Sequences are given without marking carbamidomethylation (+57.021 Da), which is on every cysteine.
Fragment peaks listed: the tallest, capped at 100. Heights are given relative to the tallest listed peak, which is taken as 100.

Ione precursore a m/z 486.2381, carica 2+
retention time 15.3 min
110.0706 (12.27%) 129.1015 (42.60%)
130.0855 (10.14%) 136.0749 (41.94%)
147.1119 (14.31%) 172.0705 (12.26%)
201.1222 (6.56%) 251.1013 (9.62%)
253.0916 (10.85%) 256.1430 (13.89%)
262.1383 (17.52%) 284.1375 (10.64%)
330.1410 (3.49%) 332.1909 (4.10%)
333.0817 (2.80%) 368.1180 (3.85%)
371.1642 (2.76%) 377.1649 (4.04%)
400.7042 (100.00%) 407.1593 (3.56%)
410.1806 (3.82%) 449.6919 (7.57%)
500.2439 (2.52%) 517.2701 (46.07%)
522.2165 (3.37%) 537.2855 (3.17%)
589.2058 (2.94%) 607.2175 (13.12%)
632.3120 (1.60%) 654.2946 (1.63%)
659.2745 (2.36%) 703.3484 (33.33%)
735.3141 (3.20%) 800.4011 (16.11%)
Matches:
- GNPWGQNAK: 99%
Modified residues: none
Formula: C42H62N14O13
Matched intensity: 68%
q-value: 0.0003
Protein's organism: Mycolicibacterium smegmatis
Measured neutral mass: 970.462 Da
Peak labels: y1-H2O at 129.1015, y1-NH3 at 130.0855, y1 at 147.1119, b2 at 172.0705, y2-NH3 at 201.1222, internal PW-CO at 256.1430, internal PW at 284.1375, y3 at 332.1909, internal GQNA at 371.1642, y7 2+ at 400.7042, y5-NH3 at 500.2439, y5 at 517.2701, internal PWGQNA at 654.2946, y6 at 703.3484, y7 at 800.4011

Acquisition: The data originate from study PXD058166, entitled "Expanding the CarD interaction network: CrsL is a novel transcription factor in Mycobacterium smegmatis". The sample under study is from Mycolicibacterium smegmatis. Anti-FLAG M2 resin immunoprecipitation from lysates, elution with 3x FLAG peptide, tryptic digestion; nanoLC on Acclaim PepMap100 50 cm column coupled to Orbitrap Fusion Lumos, label-free. Recorded for this sample: material: cells; genotype: ApeB-FLAG; treatment: anhydrotetracycline induction; dose: 10 ng/mL anhydrotetracycline; time: stationary phase (24 h); medium: Middlebrook 7H9 with 0.2% glycerol and 0.05% Tween 80; extract: anti-FLAG immunoprecipitation eluate. For digestion, trypsin was used. The fragmentation method was HCD, and the measurements were made on Orbitrap Fusion Lumos.